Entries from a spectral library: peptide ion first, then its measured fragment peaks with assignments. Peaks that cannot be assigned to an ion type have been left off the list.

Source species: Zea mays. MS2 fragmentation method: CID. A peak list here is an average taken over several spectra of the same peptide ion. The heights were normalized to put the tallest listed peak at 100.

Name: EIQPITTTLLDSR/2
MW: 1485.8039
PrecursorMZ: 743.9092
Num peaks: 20
353.176 20 b3-H2O
371.185 19 b3
377.173 7 y3
450.226 5 b4-H2O
490.257 10 y4
491.254 3 y4 isotope
510.284 4 y9^2+
558.807 25 y10^2+
603.339 13 y5
613.832 29 y11-H2O^2+
622.837 14 y11^2+
664.353 5 b6-H2O
704.385 26 y6
805.430 29 y7
906.477 56 y8
1019.555 8 y9
1020.566 8 y9 isotope
1116.609 100 y10
1227.645 3 y11-NH3
1244.677 6 y11
Posterior probability: 99%